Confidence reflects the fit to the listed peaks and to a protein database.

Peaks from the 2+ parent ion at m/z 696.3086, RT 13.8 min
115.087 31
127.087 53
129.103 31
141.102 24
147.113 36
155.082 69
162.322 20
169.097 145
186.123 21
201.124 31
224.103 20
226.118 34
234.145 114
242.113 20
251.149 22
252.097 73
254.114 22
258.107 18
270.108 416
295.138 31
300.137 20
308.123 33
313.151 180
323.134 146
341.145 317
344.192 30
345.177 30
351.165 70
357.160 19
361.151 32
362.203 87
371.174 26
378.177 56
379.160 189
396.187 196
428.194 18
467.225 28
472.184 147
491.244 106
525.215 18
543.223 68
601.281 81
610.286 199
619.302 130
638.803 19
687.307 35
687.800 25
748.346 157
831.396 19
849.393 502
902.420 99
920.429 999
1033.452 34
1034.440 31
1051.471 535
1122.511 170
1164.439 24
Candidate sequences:
1. DGPAMATEQEQSK [high]
Mods: none; Calculated monoisotopic mass: 1390.6035 Da; Explained intensity: 86%; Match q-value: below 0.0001; From protein: DZF domain-containing protein (NEZAVI_LOCUS14998, A0A9P0HT64); Position in protein: 617-629; Taxon: Nezara viridula; Measured neutral mass: 1390.603 Da; Residues whose order the peaks leave open: D1-G2
Ion assignments:
127.087: internal-GP-CO
129.103: y1-H2O
141.102: internal-PA-CO
147.113: y1
155.082: internal-GP
169.097: internal-PA
226.118: internal-GPA
234.145: y2
242.113: a3
252.097: b3-H2O
258.107: internal-EQ
270.108: b3
300.137: internal-PAM
313.151: a4
323.134: b4-H2O
341.145: b4
344.192: y3-H2O
345.177: y3-NH3
357.160: internal-GPAM
362.203: y3
371.174: internal-PAMA
472.184: b5
491.244: y4
525.215: b6-H2O
543.223: b6
601.281: y11-H2O 2+
610.286: y11 2+
619.302: y5
687.307: parent-H2O 2+
687.800: parent-NH3 2+
748.346: y6
849.393: y7
902.420: y8-H2O
920.429: y8
1033.452: y9-H2O
1034.440: y9-NH3
1051.471: y9
1122.511: y10

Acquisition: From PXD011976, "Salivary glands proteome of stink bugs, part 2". Organism: Nezara viridula. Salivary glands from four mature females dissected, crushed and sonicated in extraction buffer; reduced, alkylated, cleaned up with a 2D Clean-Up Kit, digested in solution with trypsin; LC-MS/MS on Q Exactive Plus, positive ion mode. Experimental condition: material: salivary glands; sex and stage: mature female; extract: soluble protein extract, trypsin digest. Digestion enzyme: trypsin. The mass spectrometer was Q Exactive Plus.